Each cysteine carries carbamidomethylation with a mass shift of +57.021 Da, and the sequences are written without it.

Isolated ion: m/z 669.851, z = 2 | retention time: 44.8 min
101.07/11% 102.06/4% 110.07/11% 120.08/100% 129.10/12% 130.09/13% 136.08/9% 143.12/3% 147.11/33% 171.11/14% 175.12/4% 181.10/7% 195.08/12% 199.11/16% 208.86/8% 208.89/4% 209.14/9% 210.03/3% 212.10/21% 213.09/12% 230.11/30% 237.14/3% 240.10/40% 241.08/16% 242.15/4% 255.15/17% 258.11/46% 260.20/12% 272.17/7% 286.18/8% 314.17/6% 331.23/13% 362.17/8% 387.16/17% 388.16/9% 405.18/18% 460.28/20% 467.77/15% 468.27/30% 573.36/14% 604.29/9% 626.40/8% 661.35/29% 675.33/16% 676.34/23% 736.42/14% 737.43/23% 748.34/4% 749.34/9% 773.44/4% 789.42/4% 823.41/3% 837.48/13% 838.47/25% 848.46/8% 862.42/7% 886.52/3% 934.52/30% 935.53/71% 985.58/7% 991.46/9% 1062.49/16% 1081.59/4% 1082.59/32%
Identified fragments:
  147.11 y1 +K
  260.20 y2 +I
  331.23 y3 +A
  460.28 y4 +E
  573.36 y5 +I
  736.42 y6 +Y
  837.48 y7 +T
  934.52 y8 +P
  467.77 y8++
  1081.59 y9 +F
  258.11 b2 +QE
  405.18 b3 +F
  129.10 y1-H2O
  130.09 y1-NH3
  240.10 b2-H2O
  241.08 b2-NH3
  387.16 b3-H2O
  748.34 b6-H2O
  101.07 a1
  230.11 a2
  171.11 internal PT-CO
  181.10 internal PT-H2O
  199.11 internal PT
  314.17 internal IEA
  362.17 internal PTY
  604.29 internal PTYIE
  102.06 Imm-E
  120.08 Imm-F
  136.08 Imm-Y
Peptide: QEFPTYIEAIK, probability 99%
Mods: none; Formula: C63H95N13O19; Intensity explained: 54%; Backbone bonds with an ion: 9 of 10; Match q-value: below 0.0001; Species: Amycolatopsis mediterranei

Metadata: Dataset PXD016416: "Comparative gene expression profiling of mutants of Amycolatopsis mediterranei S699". Sample source (organism): Amycolatopsis mediterranei S699. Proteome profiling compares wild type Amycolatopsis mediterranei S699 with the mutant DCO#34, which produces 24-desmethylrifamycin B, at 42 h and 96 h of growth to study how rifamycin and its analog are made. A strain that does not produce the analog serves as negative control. Experimental condition: material: cells. Digestion enzyme: trypsin. Note that the instrument was Q Exactive.